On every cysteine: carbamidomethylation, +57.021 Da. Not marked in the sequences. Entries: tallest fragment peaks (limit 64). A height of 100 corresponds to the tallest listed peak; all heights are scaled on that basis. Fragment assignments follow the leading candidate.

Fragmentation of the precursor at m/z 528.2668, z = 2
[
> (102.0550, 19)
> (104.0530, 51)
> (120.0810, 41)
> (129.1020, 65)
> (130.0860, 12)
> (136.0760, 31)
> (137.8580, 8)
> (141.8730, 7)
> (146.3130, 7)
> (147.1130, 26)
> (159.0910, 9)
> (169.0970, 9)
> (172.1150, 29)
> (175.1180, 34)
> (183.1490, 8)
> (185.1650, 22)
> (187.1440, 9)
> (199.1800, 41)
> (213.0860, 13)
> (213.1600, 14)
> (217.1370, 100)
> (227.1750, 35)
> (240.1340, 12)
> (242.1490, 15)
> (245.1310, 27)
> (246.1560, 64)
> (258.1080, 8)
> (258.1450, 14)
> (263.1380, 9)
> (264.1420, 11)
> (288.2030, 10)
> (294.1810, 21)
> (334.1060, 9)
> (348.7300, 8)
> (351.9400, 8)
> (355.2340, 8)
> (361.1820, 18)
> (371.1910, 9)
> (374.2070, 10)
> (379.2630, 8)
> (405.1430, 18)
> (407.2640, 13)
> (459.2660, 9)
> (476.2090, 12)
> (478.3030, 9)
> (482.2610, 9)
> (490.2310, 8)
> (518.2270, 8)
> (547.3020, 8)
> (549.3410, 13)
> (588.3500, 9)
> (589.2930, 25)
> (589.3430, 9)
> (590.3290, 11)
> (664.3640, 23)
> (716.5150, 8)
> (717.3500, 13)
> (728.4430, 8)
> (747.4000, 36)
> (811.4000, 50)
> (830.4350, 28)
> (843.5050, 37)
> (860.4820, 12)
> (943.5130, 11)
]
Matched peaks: [(147.1130, "y1"), (294.1810, "y2"), (407.2640, "y3"), (478.3030, "y4"), (549.3410, "y5"), (664.3640, "y6"), (811.4000, "y7"), (245.1310, "b2"), (129.1020, "y1-H2O"), (130.0860, "y1-NH3"), (747.4000, "y7-CH4SO"), (860.4820, "y8-CH4SO"), (217.1370, "a2"), (258.1080, "internal DAA"), (334.1060, "internal M[+15.9949]DA"), (371.1910, "internal DAAI"), (405.1430, "internal M[+15.9949]DAA"), (104.0530, "immonium M"), (120.0810, "immonium F")]
Sequence: MLM[+15.9949]DAAIFK (secure)
Elemental formula: C47H78N10O13S2
Monoisotopic mass: 1054.5191 Da
Precursor error: -0.1 ppm
Share of listed intensity explained: 44%
Bond coverage: 7 of 8
Residues the ladder does not order: M1-L2

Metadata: Species listed for the study: Homo sapiens and Mycobacterium tuberculosis H37Rv. Sample details: material: exhaled breath condensate; extract: total protein, trypsin digest. Protein digestion was performed with trypsin. Instrument of acquisition: Q Exactive HF-X.